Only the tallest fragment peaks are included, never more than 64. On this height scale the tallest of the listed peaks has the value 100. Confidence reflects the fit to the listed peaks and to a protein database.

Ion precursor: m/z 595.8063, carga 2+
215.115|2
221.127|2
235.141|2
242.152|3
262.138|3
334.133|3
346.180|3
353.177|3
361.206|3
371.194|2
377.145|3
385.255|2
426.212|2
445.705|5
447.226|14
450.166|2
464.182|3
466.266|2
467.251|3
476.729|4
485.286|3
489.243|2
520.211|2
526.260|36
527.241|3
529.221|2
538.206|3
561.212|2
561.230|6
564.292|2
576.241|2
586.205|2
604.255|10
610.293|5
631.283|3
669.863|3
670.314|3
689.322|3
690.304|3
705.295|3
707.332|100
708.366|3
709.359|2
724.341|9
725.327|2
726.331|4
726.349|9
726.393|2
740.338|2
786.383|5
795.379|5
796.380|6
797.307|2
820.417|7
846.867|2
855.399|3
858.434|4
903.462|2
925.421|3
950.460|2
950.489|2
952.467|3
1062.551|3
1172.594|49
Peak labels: [(262.138, "y2+ +DK"), (447.226, "y4+ +GQ"), (610.293, "y5+ +Y"), (707.332, "y6+ +P"), (820.417, "y7+ +L"), (1062.551, "y9+ +LE"), (242.152, "b2+ +QL"), (371.194, "b3+ +E"), (689.322, "y6-H2O+"), (690.304, "y6-NH3+"), (353.177, "b3-H2O+"), (466.266, "b4-H2O+"), (467.251, "b4-NH3+"), (564.292, "b5-NH3+"), (726.393, "b6-H2O+"), (464.182, "internal-YGQD"), (561.230, "internal-PYGQD")]
Interpretation: QLELPYGQDK - 99%
Formula: C53H83N13O18
Monoisotopic mass: 1189.5979 Da
Precursor mass error: +0.1 ppm
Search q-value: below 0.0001
Organism: Flavobacterium johnsoniae
Precursor neutral mass: 1189.598 Da
Order not shown by the fragments: G7-Q8, D9-K10

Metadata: The sample material stems from Flavobacterium johnsoniae. Recorded for this sample: medium: CYE medium. Digestion: trypsin. The data come from timsTOF Pro.